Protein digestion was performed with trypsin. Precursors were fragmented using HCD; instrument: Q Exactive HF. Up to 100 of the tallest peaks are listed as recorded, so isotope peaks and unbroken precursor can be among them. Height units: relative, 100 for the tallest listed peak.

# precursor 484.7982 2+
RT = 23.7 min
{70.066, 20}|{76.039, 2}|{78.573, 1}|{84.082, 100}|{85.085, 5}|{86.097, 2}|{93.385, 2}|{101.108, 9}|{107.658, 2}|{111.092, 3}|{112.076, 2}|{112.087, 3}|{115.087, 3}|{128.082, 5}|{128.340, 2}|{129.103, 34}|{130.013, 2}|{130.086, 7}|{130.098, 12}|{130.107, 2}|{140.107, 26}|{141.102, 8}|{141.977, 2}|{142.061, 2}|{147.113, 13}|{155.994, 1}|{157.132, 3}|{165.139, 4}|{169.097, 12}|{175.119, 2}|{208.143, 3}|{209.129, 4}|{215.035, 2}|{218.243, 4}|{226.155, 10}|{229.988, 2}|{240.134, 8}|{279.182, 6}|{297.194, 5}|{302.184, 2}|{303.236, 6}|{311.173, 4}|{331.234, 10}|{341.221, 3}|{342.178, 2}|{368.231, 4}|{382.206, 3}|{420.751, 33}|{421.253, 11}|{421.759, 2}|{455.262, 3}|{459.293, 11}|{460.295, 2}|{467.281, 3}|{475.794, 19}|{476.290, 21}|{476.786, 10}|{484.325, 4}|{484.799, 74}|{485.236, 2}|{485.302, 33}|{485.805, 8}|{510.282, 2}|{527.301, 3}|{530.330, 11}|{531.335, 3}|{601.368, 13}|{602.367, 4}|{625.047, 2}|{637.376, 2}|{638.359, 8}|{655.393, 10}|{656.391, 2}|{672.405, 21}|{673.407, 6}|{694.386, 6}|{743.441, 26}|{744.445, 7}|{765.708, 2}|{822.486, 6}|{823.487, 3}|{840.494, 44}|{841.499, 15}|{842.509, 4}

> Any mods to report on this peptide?
Yes. To be listed: propionylation on K9.

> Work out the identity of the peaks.
| m/z | ion |
|---|---|
| 147.113 | y1 +K |
| 331.234 | y2 +K(prop) |
| 459.293 | y4 +GA |
| 530.330 | y5 +A |
| 601.368 | y6 +A |
| 672.405 | y7 +A |
| 743.441 | y8 +A |
| 840.494 | y9 +P |
| 420.751 | y9(2+) |
| 226.155 | b2 +KP |
| 297.194 | b3 +A |
| 368.231 | b4 +A |
| 638.359 | b8 |
| 822.486 | b9 +K(prop) |
| 129.103 | y1-H2O |
| 130.086 | y1-NH3 |
| 208.143 | b2-H2O |
| 209.129 | b2-NH3 |
| 279.182 | b3-H2O |
| 311.173 | b8-NH3(2+) |
| 101.108 | a1 |
| 475.794 | precursor-H2O(2+) |
| 476.290 | precursor-NH3(2+) |
| 484.799 | precursor(2+) |
| 141.102 | internal PA-CO |
| 169.097 | internal PA |
| 240.134 | internal PAA |
| 382.206 | internal PAAAA |
| 70.066 | imm P |
| 84.082 | imm K-NH3 |
| 85.085 | imm K-NH3+i |
| 421.253 | y9(2+)+i |
| 421.759 | y9(2+)+2i |
| 460.295 | y4+i |
| 485.302 | precursor(2+)+i |
| 485.805 | precursor(2+)+2i |
| 531.335 | y5+i |
| 602.367 | y6+i |
| 673.407 | y7+i |
| 744.445 | y8+i |
| 823.487 | b9+i |
| 841.499 | y9+i |
| 842.509 | y9+2i |

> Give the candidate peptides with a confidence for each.
  KPAAAAGAK(prop)K 0.90

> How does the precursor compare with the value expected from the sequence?
Theoretical m/z 484.7980; mass error +0.4 ppm.

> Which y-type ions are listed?
y1, y2, y4, y5, y6, y7, y8 and y9.